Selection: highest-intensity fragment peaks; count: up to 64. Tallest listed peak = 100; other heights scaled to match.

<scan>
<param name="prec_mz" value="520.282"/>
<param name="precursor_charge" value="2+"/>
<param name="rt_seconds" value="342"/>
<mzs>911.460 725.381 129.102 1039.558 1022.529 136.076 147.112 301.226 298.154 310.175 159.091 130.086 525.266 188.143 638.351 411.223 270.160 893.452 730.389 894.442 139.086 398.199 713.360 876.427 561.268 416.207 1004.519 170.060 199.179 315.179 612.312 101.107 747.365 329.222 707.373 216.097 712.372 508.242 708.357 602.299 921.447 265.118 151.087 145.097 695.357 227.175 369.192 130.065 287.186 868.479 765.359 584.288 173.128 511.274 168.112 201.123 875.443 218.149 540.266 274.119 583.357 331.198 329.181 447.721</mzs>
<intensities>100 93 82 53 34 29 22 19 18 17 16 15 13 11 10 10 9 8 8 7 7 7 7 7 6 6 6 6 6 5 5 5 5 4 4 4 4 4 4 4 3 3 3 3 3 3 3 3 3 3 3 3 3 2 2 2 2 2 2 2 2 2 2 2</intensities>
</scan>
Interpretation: KWSLNTYK - high
Molecular formula: C49H74N12O13; Calculated mass: 1038.5498 Da; Share of listed intensity explained: 77%; Backbone bonds with an ion: 7 of 7
Peak identities: 911.460 y7, 725.381 y6, 129.102 y1-H2O, 1039.558 prec, 136.076 immonium Y, 147.112 y1, 298.154 b2-NH3, 310.175 y2, 159.091 immonium W, 130.086 y1-NH3, 525.266 y4, 638.351 y5, 411.223 y3, 893.452 b7, 730.389 b6, 894.442 y7-NH3, 713.360 b6-NH3, 876.427 b7-NH3, 315.179 b2, 612.312 b5-NH3, 101.107 a1, 707.373 y6-H2O, 216.097 int. NT, 712.372 b6-H2O, 508.242 y4-NH3, 708.357 y6-NH3, 265.118 int. TY, 287.186 a2, 173.128 int. SL-CO, 511.274 prec-H2O++, 201.123 int. SL, 875.443 b7-H2O, 274.119 int. WS, 329.181 int. LNT, 447.721 y7-NH3++

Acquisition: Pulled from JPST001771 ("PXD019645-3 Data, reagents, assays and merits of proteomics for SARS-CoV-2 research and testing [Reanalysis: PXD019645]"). Conditions of this sample: material: cells. Cleavage enzyme: trypsin. The peptides were measured on Orbitrap Fusion Lumos.